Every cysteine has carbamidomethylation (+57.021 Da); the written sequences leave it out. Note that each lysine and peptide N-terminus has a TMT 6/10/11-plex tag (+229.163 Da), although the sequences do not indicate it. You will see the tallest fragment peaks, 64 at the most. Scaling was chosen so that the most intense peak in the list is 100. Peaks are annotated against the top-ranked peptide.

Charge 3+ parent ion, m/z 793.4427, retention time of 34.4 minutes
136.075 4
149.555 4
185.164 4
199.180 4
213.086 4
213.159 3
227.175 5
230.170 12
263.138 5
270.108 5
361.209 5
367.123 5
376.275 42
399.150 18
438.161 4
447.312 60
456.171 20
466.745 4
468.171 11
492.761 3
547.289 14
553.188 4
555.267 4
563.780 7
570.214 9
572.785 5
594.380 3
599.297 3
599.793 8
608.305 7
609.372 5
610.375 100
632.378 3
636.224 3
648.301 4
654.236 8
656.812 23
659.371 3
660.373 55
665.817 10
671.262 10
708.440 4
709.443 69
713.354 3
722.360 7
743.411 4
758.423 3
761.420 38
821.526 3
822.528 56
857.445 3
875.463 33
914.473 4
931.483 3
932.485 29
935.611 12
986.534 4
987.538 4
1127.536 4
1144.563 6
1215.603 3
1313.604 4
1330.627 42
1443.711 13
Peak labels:
y1 +K: 376.275
y2 +A: 447.312
y3 +Y: 610.375
y4 +V: 709.443
y5 +I: 822.528
y6 +I: 935.611
b1 +M: 361.209
b2 +W: 547.289
b3 +I: 660.373
b4 +T: 761.420
b5 +N: 875.463
b6 +G: 932.485
b8 +PD: 1144.563
b9 +A: 1215.603
b10 +D: 1330.627
b11 +L: 1443.711
y9-NH3(2+): 609.372
b4-H2O: 743.411
b5-H2O: 857.445
b6-H2O: 914.473
b8-NH3: 1127.536
b10-NH3: 1313.604
a3: 632.378
int. IV-CO: 185.164
int. LI-CO: 199.180
int. PD: 213.086
int. IV: 213.159
int. LI: 227.175
int. VY: 263.138
int. GPD: 270.108
int. PDAD: 399.150
immonium Y: 136.075
tag ion: 230.170
Top hit: MWITNGPDADLIIVYAK [99%]
PTMs: only the fixed ones | Calculated monoisotopic mass: 2377.3121 Da | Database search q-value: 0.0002 | From protein: Isovaleryl-CoA dehydrogenase-like protein (CTHT_0013310, G0S1E5) | Position in protein: 204-220 | Taxon: Chaetomium thermophilum | Observed mass: 2377.306 Da

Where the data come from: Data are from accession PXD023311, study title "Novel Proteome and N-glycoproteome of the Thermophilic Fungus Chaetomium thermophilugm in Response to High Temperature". Species sampled: Thermochaetoides thermophila. The sample: strain: CGMCC 3.17990; material: mycelium; medium: CCM medium; time: 3 days growth; temperature: 30, 50 and 55 °C mixed in one TMT set; fraction: 14. Proteolysis: trypsin. Spectra were acquired by HCD fragmentation; the instrument was Q Exactive Plus.